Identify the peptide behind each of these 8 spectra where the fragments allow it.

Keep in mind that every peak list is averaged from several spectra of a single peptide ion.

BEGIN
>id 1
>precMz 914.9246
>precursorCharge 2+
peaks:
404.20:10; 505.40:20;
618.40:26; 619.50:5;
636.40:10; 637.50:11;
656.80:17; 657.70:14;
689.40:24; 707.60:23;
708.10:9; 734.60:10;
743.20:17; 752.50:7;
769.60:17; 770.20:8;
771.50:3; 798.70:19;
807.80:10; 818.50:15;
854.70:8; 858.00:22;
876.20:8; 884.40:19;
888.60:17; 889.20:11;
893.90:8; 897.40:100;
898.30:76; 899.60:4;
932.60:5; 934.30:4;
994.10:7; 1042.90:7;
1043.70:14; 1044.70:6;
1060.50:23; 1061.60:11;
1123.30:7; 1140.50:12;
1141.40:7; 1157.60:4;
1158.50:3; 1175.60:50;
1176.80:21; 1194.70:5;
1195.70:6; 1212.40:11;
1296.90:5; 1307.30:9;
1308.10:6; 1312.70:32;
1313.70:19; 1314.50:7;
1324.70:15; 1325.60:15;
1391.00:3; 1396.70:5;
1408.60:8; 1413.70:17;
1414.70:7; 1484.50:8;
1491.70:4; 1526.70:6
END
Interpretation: NTEATHDQNEALTTGAR
Reliability: 99%
Competing matches: nothing close
Modified residues: none
Elemental formula: C72H117N25O31
Share of listed intensity explained: 57%
From protein: Cytoskeleton protein RodZ (rodZ, P27434)
Protein's organism: Escherichia coli
Order not shown by the fragments: T2-E3, G15-R17
Identified fragments: y_4+ = 404.20, y_5+ = 505.40, y_6+ = 618.40, y_6+ 13C = 619.50, b_6-H2O+ = 636.40, y_12++ = 656.80, y_7+ = 689.40, y_13++ = 707.60, y_14++ = 743.20, y_8+ = 818.50, y_16++ = 858.00, b_8+ = 897.40, y_9+ = 932.60, y_10+ = 1060.50, y_10+ 13C = 1061.60, b_10+ = 1140.50, b_10+ 13C = 1141.40, y_11-H2O+ = 1157.60, y_11+ = 1175.60, y_12+ = 1312.70, y_12+ 13C = 1313.70, b_12+ = 1324.70, b_12+ 13C = 1325.60, y_13-NH3+ = 1396.70, b_13-NH3+ = 1408.60, y_13+ = 1413.70, y_13+ 13C = 1414.70, b_14+ = 1526.70

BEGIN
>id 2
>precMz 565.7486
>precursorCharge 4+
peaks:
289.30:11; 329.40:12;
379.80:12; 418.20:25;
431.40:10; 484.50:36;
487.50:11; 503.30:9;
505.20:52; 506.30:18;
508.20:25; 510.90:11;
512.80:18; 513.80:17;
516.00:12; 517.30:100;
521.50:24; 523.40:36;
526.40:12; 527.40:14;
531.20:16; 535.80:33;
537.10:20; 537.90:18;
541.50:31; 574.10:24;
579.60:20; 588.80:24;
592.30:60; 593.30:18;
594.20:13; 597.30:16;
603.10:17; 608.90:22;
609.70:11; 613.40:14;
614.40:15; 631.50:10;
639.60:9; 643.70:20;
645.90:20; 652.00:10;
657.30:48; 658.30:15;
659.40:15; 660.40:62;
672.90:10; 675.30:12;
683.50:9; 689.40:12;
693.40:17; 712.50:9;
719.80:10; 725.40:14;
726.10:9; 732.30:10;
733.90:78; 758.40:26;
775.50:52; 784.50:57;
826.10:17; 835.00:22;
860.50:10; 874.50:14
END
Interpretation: TGHWDNYKDAMFTTSSENR
Reliability: 99%
Competing matches: nothing close
Modified residues: none
Elemental formula: C96H138N28O34S
Share of listed intensity explained: 43%
From protein: Threonine--tRNA ligase (thrS, P0A8M3)
Protein's organism: Escherichia coli
Order not shown by the fragments: T1-D5, Y7-M11, N18-R19
Identified fragments: y_2+ = 289.30, y_3+ = 418.20, y_4+ = 505.20, y_4+ 13C = 506.30, y_13+++ = 517.30, b_13+++ = 523.40, y_5+ = 592.30, y_5+ 13C = 593.30, b_5+ = 597.30, b_11++ = 660.40, y_6+ = 693.40, b_12++ = 733.90, y_13++ = 775.50, b_13++ = 784.50, b_14++ = 835.00

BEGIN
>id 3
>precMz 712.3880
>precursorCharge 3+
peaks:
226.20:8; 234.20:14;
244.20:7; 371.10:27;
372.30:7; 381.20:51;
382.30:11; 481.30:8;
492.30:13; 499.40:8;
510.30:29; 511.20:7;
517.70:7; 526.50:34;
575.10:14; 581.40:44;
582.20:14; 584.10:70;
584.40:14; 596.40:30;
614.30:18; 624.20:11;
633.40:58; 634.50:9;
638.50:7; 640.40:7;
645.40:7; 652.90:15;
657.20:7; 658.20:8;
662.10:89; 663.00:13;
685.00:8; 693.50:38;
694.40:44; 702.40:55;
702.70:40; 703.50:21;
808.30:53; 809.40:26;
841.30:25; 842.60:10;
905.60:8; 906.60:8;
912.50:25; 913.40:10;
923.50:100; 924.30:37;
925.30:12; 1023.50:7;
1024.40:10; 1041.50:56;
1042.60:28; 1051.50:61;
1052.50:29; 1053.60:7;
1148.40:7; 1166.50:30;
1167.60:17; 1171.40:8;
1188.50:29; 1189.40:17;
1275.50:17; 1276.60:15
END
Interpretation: VVRVPYVGVDKDNLAEFSK
Reliability: 99%
Competing matches: nothing close
Modified residues: none
Elemental formula: C97H155N25O29
Share of listed intensity explained: 54%
From protein: D-galactose/methyl-galactoside binding periplasmic protein MglB (mglB, P0AEE5)
Protein's organism: Escherichia coli
Order not shown by the fragments: V1-V4, P5-V7, S18-K19
Identified fragments: y_2+ = 234.20, y_3+ = 381.20, y_3+ 13C = 382.30, b_13+++ = 481.30, y_4-H2O+ = 492.30, y_4+ = 510.30, y_4+ 13C = 511.20, y_9++ = 526.50, y_5+ = 581.40, y_10++ = 584.10, y_11++ = 633.40, y_12-H2O++ = 652.90, y_12++ = 662.10, y_6+ = 694.40, y_7+ = 808.30, y_7+ 13C = 809.40, y_15++ = 841.30, y_8+ = 923.50, y_9+ = 1051.50, y_9+ 13C = 1052.50, y_10+ = 1166.50, y_10+ 13C = 1167.60

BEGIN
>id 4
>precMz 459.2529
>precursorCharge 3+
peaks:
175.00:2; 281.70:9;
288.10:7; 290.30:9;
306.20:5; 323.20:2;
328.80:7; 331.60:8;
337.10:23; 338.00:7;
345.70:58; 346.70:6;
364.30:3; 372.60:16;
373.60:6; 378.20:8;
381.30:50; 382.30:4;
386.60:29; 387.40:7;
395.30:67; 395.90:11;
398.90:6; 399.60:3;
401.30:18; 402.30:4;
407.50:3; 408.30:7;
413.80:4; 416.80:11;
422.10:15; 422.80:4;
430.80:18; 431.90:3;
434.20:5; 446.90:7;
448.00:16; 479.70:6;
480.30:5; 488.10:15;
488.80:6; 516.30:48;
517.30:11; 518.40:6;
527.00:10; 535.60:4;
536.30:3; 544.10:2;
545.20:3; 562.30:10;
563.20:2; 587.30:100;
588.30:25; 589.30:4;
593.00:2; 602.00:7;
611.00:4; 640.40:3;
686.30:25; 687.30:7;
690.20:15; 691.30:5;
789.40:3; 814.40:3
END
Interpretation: PAHQQQVADILR
Reliability: 99%
Competing matches: nothing close
Modified residues: none
Elemental formula: C59H98N20O18
Share of listed intensity explained: 61%
From protein: Fumarate hydratase class I, aerobic (fumA, P0AC33)
Protein's organism: Escherichia coli
Order not shown by the fragments: P1-H3
Identified fragments: y_1+ = 175.00, b_5++ = 281.70, b_3+ = 306.20, b_6-NH3++ or b_6-H2O++ = 337.10, b_6++ = 345.70, b_7++ = 395.30, y_3+ = 401.30, y_3+ 13C = 402.30, b_8++ = 430.80, b_4+ = 434.20, b_9++ = 488.10, y_4+ = 516.30, y_4+ 13C = 517.30, y_9-H2O++ = 527.00, b_5+ = 562.30, b_5+ 13C = 563.20, y_5+ = 587.30, y_5+ 13C = 588.30, y_6+ = 686.30, y_6+ 13C = 687.30, b_6+ = 690.20, b_6+ 13C = 691.30, b_7+ = 789.40, y_7+ = 814.40

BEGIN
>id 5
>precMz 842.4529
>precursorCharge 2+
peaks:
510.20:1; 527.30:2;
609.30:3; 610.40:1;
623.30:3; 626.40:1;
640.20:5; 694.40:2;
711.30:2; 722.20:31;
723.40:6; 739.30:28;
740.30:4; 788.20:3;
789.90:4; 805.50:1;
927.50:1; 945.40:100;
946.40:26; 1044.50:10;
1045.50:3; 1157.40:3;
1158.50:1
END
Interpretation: VLENALVPPMGESTVK
Reliability: 60%
Competing matches: nothing close
Identified fragments: b_5-NH3+ = 510.20, b_6-NH3+ = 623.30, b_6+ = 640.20, a_7+ = 711.30, b_7-NH3+ = 722.20, b_7+ = 739.30, b_7+ 13C = 740.30, y_9+ = 945.40, y_9+ 13C = 946.40, y_10+ = 1044.50, y_10+ 13C = 1045.50, y_11+ = 1157.40, y_11+ 13C = 1158.50

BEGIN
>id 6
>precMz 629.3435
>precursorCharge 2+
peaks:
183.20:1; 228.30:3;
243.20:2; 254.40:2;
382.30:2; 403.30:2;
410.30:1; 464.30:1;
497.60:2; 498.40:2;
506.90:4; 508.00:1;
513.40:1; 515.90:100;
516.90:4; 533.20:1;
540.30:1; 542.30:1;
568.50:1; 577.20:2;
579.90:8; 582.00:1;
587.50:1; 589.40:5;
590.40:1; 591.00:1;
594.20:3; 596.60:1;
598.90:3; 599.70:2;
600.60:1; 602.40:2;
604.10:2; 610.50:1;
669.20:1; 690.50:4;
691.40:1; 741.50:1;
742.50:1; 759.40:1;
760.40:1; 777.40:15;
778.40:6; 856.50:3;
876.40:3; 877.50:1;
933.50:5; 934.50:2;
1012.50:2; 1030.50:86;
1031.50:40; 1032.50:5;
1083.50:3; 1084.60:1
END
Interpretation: VKPGVSTGELDR
Reliability: 99%
Competing matches: nothing close
Modified residues: none
Elemental formula: C53H92N16O19
Share of listed intensity explained: 84%
From protein: Methionine aminopeptidase (map, P0AE18)
Protein's organism: Escherichia coli
Order not shown by the fragments: G8-E9, L10-D11
Identified fragments: b_2+ = 228.30, b_4+ = 382.30, y_3+ = 403.30, y_10-H2O++ = 506.90, y_10++ = 515.90, y_11++ = 579.90, y_5+ = 589.40, y_5+ 13C = 590.40, y_6+ = 690.50, y_6+ 13C = 691.40, y_7+ = 777.40, y_7+ 13C = 778.40, y_8+ = 876.40, y_8+ 13C = 877.50, y_9+ = 933.50, y_9+ 13C = 934.50, y_10+ = 1030.50, y_10+ 13C = 1031.50, b_11+ = 1083.50, b_11+ 13C = 1084.60

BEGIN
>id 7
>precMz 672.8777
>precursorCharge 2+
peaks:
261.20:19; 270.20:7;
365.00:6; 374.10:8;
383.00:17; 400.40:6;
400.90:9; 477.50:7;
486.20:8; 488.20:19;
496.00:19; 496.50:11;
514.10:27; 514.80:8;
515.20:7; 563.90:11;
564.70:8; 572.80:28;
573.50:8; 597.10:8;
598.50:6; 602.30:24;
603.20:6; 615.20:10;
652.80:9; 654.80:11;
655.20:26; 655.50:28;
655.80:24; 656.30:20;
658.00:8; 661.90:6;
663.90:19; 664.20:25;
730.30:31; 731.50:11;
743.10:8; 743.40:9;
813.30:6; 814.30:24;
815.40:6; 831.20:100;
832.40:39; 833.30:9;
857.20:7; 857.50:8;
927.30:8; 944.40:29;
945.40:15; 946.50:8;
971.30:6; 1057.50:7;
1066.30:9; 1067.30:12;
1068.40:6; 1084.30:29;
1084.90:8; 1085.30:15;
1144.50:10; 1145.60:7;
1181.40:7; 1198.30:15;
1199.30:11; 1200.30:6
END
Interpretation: SLSLITQNNINK
Reliability: 99%
Competing matches: nothing close
Modified residues: none
Elemental formula: C57H101N17O20
Share of listed intensity explained: 54%
From protein: Flagellin (fliC, P04949)
Protein's organism: Escherichia coli
Order not shown by the fragments: S1-L2, N11-K12
Identified fragments: y_2+ = 261.20, b_3-H2O+ = 270.20, y_3+ = 374.10, b_4-H2O+ = 383.00, b_4+ = 400.90, a_5+ = 486.20, y_4+ = 488.20, b_5+ = 514.10, y_10++ = 572.80, y_5+ = 602.30, y_5+ 13C = 603.20, b_6+ = 615.20, precursor-H2O++ = 663.90, y_6+ = 730.30, b_7+ = 743.40, y_7-H2O+ = 813.30, y_7-NH3+ = 814.30, y_7-NH3+ 13C = 815.40, y_7+ = 831.20, b_8+ = 857.50, y_8-NH3+ = 927.30, y_8+ = 944.40, y_8+ 13C = 945.40, b_9+ = 971.30, y_9+ = 1057.50, b_10+ = 1084.30, y_10+ = 1144.50, y_10+ 13C = 1145.60, b_11-NH3+ = 1181.40

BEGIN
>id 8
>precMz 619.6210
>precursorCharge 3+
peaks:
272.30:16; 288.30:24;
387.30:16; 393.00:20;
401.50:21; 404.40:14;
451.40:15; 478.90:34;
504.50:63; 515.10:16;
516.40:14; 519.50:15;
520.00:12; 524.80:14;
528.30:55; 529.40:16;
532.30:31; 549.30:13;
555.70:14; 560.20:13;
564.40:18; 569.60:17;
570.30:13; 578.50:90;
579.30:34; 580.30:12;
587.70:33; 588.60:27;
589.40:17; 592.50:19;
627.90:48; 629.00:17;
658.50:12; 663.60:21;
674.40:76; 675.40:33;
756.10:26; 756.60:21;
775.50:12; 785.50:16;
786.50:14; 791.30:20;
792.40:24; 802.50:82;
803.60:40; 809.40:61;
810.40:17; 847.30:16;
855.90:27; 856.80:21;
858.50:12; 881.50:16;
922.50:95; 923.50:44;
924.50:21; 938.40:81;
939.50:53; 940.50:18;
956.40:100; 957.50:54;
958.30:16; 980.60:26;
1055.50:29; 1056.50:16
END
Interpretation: QEC[+57.0215]YDLFVQAAQQEK
Reliability: 90%
Competing matches: nothing close
Modified residues: carbamidomethylation on C3
Elemental formula: C80H121N21O28S
Share of listed intensity explained: 42%
From protein: Ribonucleoside-diphosphate reductase 1 subunit beta (nrdB, P69924)
Protein's organism: Escherichia coli
Order not shown by the fragments: Q1-L6, Q13-K15
Identified fragments: y_3+ = 404.40, y_8++ = 451.40, b_7++ = 478.90, y_9++ = 524.80, b_8++ = 528.30, y_4+ = 532.30, b_9++ = 592.50, b_10++ = 627.90, b_11++ = 663.60, y_6+ = 674.40, y_6+ 13C = 675.40, b_6-H2O+ or b_13++ = 791.30, y_7+ = 802.50, y_7+ 13C = 803.60, b_6+ = 809.40, b_6+ 13C = 810.40, b_14++ or y_14-H2O++ = 855.90, b_7+ = 956.40, b_7+ 13C = 957.50, b_8+ = 1055.50, b_8+ 13C = 1056.50

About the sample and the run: Sample species: Escherichia coli. Which fragmentation method? CID. Expect fragment mass errors of up to 0.5 m/z.